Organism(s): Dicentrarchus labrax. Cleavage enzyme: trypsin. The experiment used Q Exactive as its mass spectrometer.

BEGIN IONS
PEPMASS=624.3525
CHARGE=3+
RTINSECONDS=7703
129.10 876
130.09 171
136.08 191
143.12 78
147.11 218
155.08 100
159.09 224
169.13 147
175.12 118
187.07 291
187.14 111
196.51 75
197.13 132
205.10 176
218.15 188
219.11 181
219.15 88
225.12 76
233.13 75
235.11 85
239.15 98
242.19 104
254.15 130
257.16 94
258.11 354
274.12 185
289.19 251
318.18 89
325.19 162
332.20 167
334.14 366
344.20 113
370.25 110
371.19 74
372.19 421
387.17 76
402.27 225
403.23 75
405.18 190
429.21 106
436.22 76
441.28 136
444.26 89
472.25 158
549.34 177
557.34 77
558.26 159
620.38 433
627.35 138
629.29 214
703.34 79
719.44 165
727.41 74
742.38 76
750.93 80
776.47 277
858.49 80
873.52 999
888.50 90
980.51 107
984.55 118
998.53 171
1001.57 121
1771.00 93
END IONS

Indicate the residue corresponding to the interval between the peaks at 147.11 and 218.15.
Between the peaks lies a gap of 71.04, matching alanine (A), for which the residue mass is 71.04.

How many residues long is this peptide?
Number of residues: 18.

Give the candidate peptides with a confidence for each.
(pyro)-QLFGEAIKQPGVAFIAAK (99%)

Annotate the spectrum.
y1 +K: 147.11
y2 +A: 218.15
y3 +A: 289.19
y4 +I: 402.27
y5 +F: 549.34
y6 +A: 620.38
y7 +V: 719.44
y8 +G: 776.47
y9 +P: 873.52
y10 +Q: 1001.57
b2 +(pyro)-QL: 225.12
b3 +F: 372.19
b4 +G: 429.21
b5 +E: 558.26
b6 +A: 629.29
b7 +I: 742.38
b9 +KQ: 998.53
y1-H2O: 129.10
y1-NH3: 130.09
y10-NH3: 984.55
b9-H2O: 980.51
a2: 197.13
a3: 344.20
internal PG: 155.08
internal GE: 187.07
internal FG: 205.10
internal AF: 219.11
internal IK: 242.19
internal PGV: 254.15
internal KQ: 257.16
internal GEA: 258.11
internal LFG: 318.18
internal PGVA: 325.19
internal AFI: 332.20
internal FGE: 334.14
internal IKQ: 370.25
internal GEAI: 371.19
internal AFIA: 403.23
internal FGEA: 405.18
internal AIKQ: 441.28
internal PGVAF: 472.25

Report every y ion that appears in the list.
y1, y2, y3, y4, y5, y6, y7, y8, y9 and y10.